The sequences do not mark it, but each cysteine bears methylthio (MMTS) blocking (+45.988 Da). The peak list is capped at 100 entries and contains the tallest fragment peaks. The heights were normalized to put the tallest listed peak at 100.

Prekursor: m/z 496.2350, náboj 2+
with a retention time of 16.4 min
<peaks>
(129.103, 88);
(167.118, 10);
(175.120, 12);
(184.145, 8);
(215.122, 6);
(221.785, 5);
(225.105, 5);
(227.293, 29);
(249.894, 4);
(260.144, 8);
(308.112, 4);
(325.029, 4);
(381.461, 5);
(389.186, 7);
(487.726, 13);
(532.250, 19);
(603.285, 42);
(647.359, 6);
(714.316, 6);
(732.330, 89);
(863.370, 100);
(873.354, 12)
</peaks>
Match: KMEAGGNER (0.99)
Modifications: none
Calculated monoisotopic mass: 990.4553 Da
Mass error: +0.2 ppm
Matched intensity: 61%
Measured neutral mass: 990.455 Da
Order not fixed by the main ion series: G5-E8
Fragment annotation:
175.12: y1
532.25: y5
603.29: y6
732.33: y7
863.37: y8
260.14: b2
389.19: b3
714.32: y7-H2O
487.73: precursor-NH3++

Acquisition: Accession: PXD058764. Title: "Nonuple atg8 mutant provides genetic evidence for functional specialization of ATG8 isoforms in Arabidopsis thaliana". The sample originates from Arabidopsis thaliana. The sample: strain: Col-0; material: seedlings, 7-day-old; extract: streptavidin pull-down of biotinylated proteins, on-bead trypsin digest. Protease used: trypsin. Mass spectrometer Orbitrap Exploris 480, fragmentation HCD.